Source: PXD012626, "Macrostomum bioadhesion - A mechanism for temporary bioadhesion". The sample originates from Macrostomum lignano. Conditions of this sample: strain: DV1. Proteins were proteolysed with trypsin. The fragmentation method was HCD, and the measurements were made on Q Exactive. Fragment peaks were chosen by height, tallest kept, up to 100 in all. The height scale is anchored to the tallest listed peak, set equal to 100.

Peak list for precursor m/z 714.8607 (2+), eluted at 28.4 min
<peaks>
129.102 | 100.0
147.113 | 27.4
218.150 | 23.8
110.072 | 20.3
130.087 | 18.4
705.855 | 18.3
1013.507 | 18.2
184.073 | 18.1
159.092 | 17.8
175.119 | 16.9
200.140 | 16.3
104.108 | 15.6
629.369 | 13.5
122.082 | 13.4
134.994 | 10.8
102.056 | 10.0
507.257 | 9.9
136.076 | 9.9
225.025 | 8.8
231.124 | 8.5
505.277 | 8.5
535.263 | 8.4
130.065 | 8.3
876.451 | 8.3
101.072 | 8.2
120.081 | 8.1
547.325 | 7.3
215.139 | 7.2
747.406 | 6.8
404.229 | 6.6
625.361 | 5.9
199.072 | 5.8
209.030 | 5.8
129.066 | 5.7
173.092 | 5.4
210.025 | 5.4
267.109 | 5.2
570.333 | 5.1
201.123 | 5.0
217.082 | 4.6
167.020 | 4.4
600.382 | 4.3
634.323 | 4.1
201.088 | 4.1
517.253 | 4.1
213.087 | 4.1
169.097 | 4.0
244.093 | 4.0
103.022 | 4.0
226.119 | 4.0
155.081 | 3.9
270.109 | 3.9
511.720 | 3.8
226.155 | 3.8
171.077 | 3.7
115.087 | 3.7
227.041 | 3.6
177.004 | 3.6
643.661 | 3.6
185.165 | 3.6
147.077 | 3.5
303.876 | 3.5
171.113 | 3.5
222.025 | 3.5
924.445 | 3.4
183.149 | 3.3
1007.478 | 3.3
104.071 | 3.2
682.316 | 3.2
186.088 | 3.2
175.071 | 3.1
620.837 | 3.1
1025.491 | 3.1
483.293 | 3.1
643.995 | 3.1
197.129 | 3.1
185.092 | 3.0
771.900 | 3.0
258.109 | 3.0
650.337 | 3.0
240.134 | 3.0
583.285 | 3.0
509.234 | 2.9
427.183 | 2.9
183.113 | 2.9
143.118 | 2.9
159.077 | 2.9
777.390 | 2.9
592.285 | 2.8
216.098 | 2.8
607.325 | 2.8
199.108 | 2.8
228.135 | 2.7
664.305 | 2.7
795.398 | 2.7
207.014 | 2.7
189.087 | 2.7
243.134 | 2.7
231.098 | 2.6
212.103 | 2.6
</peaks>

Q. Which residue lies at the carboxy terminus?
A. Lysine, i.e. K.

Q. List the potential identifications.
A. ESAKHELETWAK (prob. 0.99)

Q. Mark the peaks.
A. {"y1": 147.11, "y2": 218.15, "y3": 404.23, "y4": 505.28, "y5": 634.32, "y6": 747.41, "y7": 876.45, "y8": 1013.51, "y8^2": 507.26, "y11^2": 650.34, "b2": 217.08, "b6": 682.32, "b7": 795.40, "b8": 924.45, "b9": 1025.49, "y1-H2O": 129.10, "y1-NH3": 130.09, "y2-H2O": 200.14, "y2-NH3": 201.12, "b2-H2O": 199.07, "b3-H2O": 270.11, "b5-H2O": 535.26, "b6-H2O": 664.31, "b7-H2O": 777.39, "b9-H2O": 1007.48, "a1": 102.06, "a2": 189.09, "precursor-H2O^2": 705.86, "int. HELE": 509.23, "immonium H": 110.07, "immonium W": 159.09}

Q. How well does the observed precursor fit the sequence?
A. m/z (calc) = 714.8595; error = +1.6 ppm.

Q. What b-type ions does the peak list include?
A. b2, b6, b7, b8 and b9.